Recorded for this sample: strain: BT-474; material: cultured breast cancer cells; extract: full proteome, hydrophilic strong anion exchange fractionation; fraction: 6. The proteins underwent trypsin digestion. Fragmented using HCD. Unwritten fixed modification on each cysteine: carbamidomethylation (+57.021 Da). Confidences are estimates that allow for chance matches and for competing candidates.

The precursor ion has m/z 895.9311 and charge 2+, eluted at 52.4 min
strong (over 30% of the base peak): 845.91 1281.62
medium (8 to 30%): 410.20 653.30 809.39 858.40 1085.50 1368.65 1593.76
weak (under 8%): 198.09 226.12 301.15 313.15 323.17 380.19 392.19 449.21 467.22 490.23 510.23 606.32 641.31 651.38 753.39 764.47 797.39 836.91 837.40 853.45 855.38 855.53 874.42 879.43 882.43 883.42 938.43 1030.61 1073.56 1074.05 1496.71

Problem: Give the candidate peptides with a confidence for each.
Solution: (+43.01)-GPPQSPVFEGVYNNSR
Confidence in the match: highly likely

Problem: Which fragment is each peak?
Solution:
- 198.09: b2
- 226.12: int(PQ)
- 313.15: int(PQS)
- 323.17: int(PPQ)
- 410.20: int(PPQS)
- 490.23: y4
- 510.23: b5
- 606.32: int(PPQSPV)
- 641.31: y11 2+
- 653.30: y5
- 797.39: y14 2+
- 809.39: y7
- 836.91: y15-H2O 2+
- 837.40: y15-NH3 2+
- 845.91: y15 2+
- 938.43: y8
- 1085.50: y9
- 1281.62: y11
- 1368.65: y12
- 1496.71: y13
- 1593.76: y14

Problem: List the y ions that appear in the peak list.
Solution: y4, y5, y7, y8, y9, y11, y12, y13, y14 and y15.